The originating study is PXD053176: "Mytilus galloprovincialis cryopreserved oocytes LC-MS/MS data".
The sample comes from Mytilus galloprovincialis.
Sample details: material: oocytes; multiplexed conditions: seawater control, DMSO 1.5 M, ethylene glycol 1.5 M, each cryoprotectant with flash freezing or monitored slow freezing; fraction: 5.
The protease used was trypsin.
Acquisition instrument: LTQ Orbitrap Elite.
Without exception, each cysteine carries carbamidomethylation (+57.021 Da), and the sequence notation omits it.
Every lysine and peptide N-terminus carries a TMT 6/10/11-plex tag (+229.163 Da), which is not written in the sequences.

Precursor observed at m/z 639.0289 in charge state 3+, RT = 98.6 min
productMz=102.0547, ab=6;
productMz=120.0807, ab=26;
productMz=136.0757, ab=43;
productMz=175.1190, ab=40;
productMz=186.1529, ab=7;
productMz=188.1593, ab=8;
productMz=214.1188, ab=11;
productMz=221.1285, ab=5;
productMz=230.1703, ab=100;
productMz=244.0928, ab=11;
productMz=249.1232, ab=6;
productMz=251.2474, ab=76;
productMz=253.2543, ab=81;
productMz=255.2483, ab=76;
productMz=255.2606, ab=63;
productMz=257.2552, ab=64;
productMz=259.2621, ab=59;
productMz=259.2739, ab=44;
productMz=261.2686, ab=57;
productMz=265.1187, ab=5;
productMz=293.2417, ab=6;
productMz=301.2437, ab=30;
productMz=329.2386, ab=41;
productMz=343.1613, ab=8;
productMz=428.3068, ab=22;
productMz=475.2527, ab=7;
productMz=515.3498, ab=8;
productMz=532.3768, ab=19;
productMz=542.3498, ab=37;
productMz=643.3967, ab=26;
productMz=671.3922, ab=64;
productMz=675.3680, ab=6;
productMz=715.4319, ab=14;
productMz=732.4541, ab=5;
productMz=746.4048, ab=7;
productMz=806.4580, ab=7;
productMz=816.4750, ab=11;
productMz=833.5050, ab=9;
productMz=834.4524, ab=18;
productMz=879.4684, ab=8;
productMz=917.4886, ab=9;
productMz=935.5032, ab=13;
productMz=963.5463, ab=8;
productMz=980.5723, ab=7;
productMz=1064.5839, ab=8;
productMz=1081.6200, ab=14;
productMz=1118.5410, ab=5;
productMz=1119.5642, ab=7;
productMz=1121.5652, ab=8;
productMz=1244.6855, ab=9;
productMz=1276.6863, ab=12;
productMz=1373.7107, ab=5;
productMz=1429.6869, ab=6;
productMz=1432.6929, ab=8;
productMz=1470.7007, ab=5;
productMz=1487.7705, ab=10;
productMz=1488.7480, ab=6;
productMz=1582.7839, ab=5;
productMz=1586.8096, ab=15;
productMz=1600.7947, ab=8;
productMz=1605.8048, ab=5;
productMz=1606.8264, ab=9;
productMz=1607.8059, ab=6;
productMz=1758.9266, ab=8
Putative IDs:
#1 VVNEYTFTAEKR, 0.99
Mods: only the fixed ones | Chemical formula: C81[13C]8H141N19[15N]2O25 | Theoretical neutral mass: 1914.0617 Da | Precursor mass error: +1.7 ppm | Matched intensity: 46% | Bonds covered: 10 of 11 | From protein: Ig-like domain-containing protein (MGAL_10B033035, A0A8B6EE65) | Protein positions: 75-86 | Species: Mytilus galloprovincialis
Annotation: intact tag 230.1703, b4 671.3922, immonium Y 136.0757, b1 329.2386, y1 175.1190, b3 542.3498, a1 301.2437, a4 643.3967, immonium F 120.0807, b2 428.3068, y2 532.3768, b5 834.4524, y4-NH3 715.4319, y7 1081.6200, b6 935.5032, y5-NH3 816.4750, y10 1487.7705, y8 1244.6855, b6-H2O 917.4886, y5 833.5050, y7-NH3 1064.5839, y6-NH3 963.5463, internal VNE 343.1613, y2-NH3 515.3498, y6 980.5723, a5 806.4580, immonium E 102.0547, y4 732.4541